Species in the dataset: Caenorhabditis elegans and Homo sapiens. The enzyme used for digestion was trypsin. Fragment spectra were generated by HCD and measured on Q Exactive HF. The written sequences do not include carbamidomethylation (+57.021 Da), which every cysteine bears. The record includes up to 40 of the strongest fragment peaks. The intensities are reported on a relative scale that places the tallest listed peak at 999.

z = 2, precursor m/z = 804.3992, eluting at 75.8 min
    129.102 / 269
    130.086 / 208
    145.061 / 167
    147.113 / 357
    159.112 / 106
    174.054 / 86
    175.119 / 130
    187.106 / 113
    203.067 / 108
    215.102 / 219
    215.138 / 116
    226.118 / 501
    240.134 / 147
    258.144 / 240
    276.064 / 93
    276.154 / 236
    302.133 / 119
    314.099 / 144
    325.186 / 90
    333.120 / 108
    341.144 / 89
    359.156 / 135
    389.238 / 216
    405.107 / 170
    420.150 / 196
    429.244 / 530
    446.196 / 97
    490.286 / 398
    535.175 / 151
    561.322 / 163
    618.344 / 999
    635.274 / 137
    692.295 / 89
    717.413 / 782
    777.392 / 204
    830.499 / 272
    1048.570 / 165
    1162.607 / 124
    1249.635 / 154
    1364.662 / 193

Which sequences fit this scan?
GSVDSNW(diox)IVGATLEK
Posterior probability: 90%

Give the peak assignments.
mz,ion
129.102,y_1-H2O
130.086,y_1-NH3
145.061,b_2
147.113,y_1
159.112,int(SV-CO)
187.106,int(SV)
203.067,int(DS)
215.102,int(VD)
215.138,int(TL)
226.118,b_3-H2O
258.144,y_2-H2O
276.154,y_2
302.133,int(SVD)
333.120,int(NW(diox))
341.144,b_4-H2O
359.156,b_4
389.238,y_3
420.150,int(SNW(diox))
490.286,y_4
535.175,int(DSNW(diox))
561.322,y_5
618.344,y_6
717.413,y_7
830.499,y_8
1048.570,y_9
1162.607,y_10
1249.635,y_11
1364.662,y_12

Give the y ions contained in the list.
y1, y2, y3, y4, y5, y6, y7, y8, y9, y10, y11 and y12.

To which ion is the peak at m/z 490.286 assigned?
Identity of m/z 490.286: y_4 - the last 4 residues (TLEK), charge 1+.

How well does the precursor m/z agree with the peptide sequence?
The theoretical m/z is 804.3992, which gives an error of 0.0 ppm.

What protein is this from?
Mitochondrial import receptor subunit TOM40 homolog (TOMM40, O96008, Homo sapiens), residues 316 to 330.